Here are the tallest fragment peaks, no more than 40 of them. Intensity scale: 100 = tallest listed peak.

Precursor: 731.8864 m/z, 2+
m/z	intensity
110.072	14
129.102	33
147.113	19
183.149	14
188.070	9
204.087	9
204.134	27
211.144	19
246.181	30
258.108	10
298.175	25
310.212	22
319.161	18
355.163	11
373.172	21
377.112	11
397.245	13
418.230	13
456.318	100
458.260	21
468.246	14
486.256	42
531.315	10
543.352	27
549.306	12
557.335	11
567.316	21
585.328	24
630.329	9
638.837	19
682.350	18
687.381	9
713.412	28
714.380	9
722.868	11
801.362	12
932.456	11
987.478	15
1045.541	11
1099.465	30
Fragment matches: y1 +K = 147.11, y2 +G = 204.13, y3 +D = 319.16, y4 +V = 418.23, y5 +I = 531.32, y11 2+ = 638.84, y12 2+ +S = 682.35, b8 = 932.46, b9 +I = 1045.54, b11 2+ +VD = 630.33, y1-H2O = 129.10, b7-H2O = 801.36, imm H = 110.07
Rank 1: VSHDDKHIIVDGK (prob. 99%)
PTMs: none; Formula: C63H103N19O21; Theoretical neutral mass: 1461.7576 Da; Error: +0.4 ppm; Explained intensity: 27%; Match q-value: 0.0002; Observed mass: 1461.758 Da; Order not fixed by the main ion series: H3-I8

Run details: The biological source of the sample is Saccharomyces cerevisiae. Digestion enzyme: trypsin. Mass spectrometer: Q Exactive HF. Fragmentation method: HCD.